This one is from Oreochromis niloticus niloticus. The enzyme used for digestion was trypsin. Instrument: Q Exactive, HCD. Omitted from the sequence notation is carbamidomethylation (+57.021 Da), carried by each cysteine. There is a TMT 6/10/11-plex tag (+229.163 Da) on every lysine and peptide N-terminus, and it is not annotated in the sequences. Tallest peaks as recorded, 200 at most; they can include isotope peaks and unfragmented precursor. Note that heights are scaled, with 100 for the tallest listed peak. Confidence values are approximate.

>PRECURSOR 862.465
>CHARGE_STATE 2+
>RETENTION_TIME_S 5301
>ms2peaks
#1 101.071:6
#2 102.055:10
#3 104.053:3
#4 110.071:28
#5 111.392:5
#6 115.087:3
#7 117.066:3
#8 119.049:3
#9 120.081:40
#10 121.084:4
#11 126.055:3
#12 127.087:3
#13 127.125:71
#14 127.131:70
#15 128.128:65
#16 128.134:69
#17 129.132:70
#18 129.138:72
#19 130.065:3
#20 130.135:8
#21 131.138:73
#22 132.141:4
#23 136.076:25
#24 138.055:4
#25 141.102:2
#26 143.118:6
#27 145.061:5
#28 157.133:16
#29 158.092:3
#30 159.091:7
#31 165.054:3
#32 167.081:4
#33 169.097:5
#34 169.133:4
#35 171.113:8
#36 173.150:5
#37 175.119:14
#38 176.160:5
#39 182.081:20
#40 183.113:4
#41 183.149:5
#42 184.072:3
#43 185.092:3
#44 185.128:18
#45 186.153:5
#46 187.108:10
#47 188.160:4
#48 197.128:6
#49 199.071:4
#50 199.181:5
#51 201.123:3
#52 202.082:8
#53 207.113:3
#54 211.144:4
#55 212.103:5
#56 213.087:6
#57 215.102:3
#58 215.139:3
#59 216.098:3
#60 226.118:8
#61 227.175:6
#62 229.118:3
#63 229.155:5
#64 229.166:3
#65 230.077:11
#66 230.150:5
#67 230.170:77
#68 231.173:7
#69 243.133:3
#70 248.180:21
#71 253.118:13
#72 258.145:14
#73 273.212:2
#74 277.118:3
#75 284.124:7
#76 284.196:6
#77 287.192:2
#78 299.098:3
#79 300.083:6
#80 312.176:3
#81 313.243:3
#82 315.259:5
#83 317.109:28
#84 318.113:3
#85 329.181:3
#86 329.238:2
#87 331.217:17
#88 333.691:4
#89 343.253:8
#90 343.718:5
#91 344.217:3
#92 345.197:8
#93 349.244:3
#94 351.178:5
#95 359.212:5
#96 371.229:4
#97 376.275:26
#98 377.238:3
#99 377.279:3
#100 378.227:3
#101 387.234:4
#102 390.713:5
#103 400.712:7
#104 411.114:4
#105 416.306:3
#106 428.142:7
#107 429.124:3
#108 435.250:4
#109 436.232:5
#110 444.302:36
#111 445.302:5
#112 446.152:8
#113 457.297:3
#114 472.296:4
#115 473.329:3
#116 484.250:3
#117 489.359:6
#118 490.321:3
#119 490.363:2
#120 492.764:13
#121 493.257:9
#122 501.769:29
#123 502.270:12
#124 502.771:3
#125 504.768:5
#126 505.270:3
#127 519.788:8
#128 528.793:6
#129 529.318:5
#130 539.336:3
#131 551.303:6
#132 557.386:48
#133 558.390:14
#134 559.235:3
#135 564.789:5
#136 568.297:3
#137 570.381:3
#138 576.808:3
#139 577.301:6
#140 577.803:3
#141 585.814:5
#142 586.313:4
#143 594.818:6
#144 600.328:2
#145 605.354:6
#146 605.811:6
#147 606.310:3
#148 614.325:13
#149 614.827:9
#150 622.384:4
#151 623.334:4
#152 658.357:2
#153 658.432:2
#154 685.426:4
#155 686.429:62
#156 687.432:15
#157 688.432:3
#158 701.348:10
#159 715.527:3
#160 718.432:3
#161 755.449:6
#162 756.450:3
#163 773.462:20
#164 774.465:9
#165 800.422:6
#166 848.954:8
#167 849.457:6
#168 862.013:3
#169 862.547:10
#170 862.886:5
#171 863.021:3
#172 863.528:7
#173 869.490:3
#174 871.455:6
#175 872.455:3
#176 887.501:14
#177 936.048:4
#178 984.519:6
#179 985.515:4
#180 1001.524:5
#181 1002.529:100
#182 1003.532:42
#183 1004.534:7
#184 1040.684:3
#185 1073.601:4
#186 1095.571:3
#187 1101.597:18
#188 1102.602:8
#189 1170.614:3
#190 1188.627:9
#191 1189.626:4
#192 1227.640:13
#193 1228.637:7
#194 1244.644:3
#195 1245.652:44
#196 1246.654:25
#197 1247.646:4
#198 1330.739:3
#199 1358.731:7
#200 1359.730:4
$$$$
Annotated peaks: 182.081 y1+ +Y | 253.118 y2+ +A | 623.334 y6+ | 331.217 b1+ +T | 444.302 b2+ +I | 557.386 b3+ +L | 686.429 b4+ +E | 773.462 b5+ +S | 887.501 b6+ +N | 1002.529 b7+ +D | 1101.597 b8+ +V | 1188.627 b9+ +S | 1245.652 b10+ +G | 1358.731 b11+ +L | 755.449 b5-H2O+ | 869.490 b6-H2O+ | 984.519 b7-H2O+ | 1170.614 b9-H2O+ | 1227.640 b10-H2O+ | 416.306 a2+ | 658.432 a4+ | 1073.601 a8+ | 1330.739 a11+ | 258.145 int. SGL | 284.196 int. GLL | 299.098 int. SND-H2O | 317.109 int. SND | 371.229 int. SGLL | 446.152 int. ESND | 102.055 imm(E) | 136.076 imm(Y) | 230.170 tag ion | 127.125 reporter ion | 127.131 reporter ion | 128.128 reporter ion | 128.134 reporter ion | 129.132 reporter ion | 129.138 reporter ion | 130.135 reporter ion | 131.138 reporter ion | 132.141 reporter ion M+1 | 231.173 tag ion M+1 | 318.113 int. SND M+1 | 445.302 b2+ M+1 | 558.390 b3+ M+1 | 687.432 b4+ M+1 | 688.432 b4+ M+2 | 756.450 b5-H2O+ M+1 | 774.465 b5+ M+1 | 985.515 b7-H2O+ M+1 | 1003.532 b7+ M+1 | 1004.534 b7+ M+2 | 1102.602 b8+ M+1 | 1189.626 b9+ M+1 | 1228.637 b10-H2O+ M+1 | 1246.654 b10+ M+1 | 1359.730 b11+ M+1
Plausible peptides:
1) TILESNDVSGLLAY - almost certain, 99%
Modifications: only the fixed ones
Molecular formula: C74[13C]4H127N16[15N]O26
Theoretical neutral mass: 1722.9243 Da
Intensity explained: 61%
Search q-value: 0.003
Specificity: one end was not made by the enzyme